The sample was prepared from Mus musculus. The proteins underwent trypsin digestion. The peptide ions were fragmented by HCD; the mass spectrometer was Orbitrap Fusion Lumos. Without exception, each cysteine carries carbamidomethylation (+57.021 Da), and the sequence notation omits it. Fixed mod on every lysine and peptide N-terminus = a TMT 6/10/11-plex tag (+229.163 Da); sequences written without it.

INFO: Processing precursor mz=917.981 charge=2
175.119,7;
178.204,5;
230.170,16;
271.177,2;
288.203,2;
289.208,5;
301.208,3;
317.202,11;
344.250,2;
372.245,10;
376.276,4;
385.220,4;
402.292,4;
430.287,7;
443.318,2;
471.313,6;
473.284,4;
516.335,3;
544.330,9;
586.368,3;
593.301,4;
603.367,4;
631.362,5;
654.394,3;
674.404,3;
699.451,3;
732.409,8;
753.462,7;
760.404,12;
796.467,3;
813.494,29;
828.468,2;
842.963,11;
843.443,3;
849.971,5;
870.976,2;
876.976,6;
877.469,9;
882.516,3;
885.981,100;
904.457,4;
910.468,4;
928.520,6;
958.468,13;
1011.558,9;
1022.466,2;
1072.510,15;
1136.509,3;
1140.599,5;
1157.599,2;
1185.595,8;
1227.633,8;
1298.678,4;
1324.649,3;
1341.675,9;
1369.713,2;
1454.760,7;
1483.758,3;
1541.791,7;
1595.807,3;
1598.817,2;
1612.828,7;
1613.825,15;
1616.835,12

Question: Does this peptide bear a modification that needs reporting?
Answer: Yes (oxidation on M6).

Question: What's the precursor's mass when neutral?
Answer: 1833.947 Da, where the mass equals 2 times (m/z − 1.00728).

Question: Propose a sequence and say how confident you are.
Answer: {"SLNSEM[Oxidation]DNILANLR": "99%"}

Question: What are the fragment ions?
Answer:
885.981 → parent-CH4SO(2+)
813.494 → y7
230.170 → tag ion
1072.510 → b8-CH4SO
958.468 → b7-CH4SO
760.404 → b5
317.202 → b1
1341.675 → y12-CH4SO
1011.558 → y9-CH4SO
544.330 → b3
1227.633 → y11-CH4SO
732.409 → a5
1185.595 → b9-CH4SO
430.287 → b2
175.119 → y1
1454.760 → y13-CH4SO
928.520 → y8
631.362 → b4
289.208 → a1
1140.599 → y10-CH4SO
402.292 → a2
1298.678 → b10-CH4SO
385.220 → y3-NH3
473.284 → y4
603.367 → a4
1136.509 → b8
516.335 → a3
699.451 → y6
586.368 → y5
843.443 → b6-CH4SO
796.467 → y7-NH3
1483.758 → b12-CH4SO
288.203 → y2
271.177 → y2-NH3
1369.713 → b11-CH4SO
1022.466 → b7

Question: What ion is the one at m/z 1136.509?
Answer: Peak at m/z 1136.509, assigned b8: the first 8 residues (SLNSEMDN), charge 1+.

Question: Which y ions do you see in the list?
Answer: y1, y2, y4, y5, y6, y7 and y8.

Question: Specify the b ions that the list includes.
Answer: b1, b2, b3, b4, b5, b7 and b8.

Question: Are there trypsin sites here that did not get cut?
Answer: There are none.